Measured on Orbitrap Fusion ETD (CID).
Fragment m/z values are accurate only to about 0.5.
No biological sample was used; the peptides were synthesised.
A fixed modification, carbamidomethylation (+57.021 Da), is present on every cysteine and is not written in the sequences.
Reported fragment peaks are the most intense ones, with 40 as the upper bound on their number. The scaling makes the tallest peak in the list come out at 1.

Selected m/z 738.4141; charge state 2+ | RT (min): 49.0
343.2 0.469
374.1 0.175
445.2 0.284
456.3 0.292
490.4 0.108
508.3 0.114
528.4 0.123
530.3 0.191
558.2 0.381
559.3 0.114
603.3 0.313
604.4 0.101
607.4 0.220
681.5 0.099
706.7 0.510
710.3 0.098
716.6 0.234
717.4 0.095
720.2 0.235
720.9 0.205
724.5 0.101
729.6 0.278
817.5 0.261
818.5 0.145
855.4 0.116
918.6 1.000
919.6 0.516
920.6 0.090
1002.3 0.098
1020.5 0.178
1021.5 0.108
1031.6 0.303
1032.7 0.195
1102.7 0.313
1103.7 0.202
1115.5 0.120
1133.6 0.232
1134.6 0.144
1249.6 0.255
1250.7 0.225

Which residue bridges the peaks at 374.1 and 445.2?
The distance between the peaks is 71.1, which fits the residue mass of alanine (A), 71.0.

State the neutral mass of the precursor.
By the relation M = (m/z − 1.00728) × 2, M is 1474.814 Da.

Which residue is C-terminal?
Lysine (K)

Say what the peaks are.
343.2 (y3); 374.1 (b3); 445.2 (b4); 456.3 (y4); 530.3 (a5); 558.2 (b5); 559.3 (b5 13C); 603.3 (y5); 604.4 (y5 13C); 716.6 (y6); 717.4 (y6 13C); 729.6 (precursor-H2O(2+)); 817.5 (y7); 818.5 (y7 13C); 855.4 (b8-H2O); 918.6 (y8); 919.6 (y8 13C); 1020.5 (b9); 1021.5 (b9 13C); 1031.6 (y9); 1032.7 (y9 13C); 1102.7 (y10); 1103.7 (y10 13C); 1115.5 (b10-H2O); 1133.6 (b10); 1134.6 (b10 13C); 1249.6 (y11); 1250.7 (y11 13C)

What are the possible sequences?
PEM[Oxidation]AITTLFLPVK
Confidence: confident